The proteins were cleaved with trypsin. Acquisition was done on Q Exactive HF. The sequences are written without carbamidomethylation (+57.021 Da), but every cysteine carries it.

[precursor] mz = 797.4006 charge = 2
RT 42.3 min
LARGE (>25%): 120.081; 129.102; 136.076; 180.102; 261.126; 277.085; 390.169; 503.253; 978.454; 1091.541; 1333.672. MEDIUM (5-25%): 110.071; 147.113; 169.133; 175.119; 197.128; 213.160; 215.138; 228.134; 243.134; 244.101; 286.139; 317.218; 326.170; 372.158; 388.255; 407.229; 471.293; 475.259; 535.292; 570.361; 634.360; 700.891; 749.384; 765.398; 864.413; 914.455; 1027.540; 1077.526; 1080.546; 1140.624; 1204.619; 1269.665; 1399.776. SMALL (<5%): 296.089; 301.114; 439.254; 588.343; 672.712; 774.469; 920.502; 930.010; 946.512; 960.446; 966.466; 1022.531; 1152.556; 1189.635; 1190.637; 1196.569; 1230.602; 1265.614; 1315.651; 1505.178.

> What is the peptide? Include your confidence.
IM(ox)ELLNDDVM(ox)AAVK (0.99)

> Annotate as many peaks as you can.
b3 390.169
b2 261.126
y10 1091.541
y9 978.454
b4 503.253
y1-H2O 129.102
int(M(ox)E) 277.085
y12 1333.672
y1 147.113
int(LN) 228.134
b2-CH4SO 197.128
y10-CH4SO 1027.540
a4 475.259
y8 864.413
y9-CH4SO 914.455
y12-CH4SO 1269.665
y4 388.255
b3-CH4SO 326.170
int(EL-CO) 215.138
y11-CH4SO 1140.624
y11 1204.619
y7 749.384
int(EL) 243.134
y5 535.292
y5-CH4SO 471.293
y6 634.360
y3 317.218
parent-CH4SO^2 765.398
b3-H2O 372.158
y6-CH4SO 570.361
y12-H2O 1315.651
b4-CH4SO 439.254

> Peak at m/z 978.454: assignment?
Peak m/z 978.454 -> y9: the last 9 residues (NDDVMAAVK), charge 1+.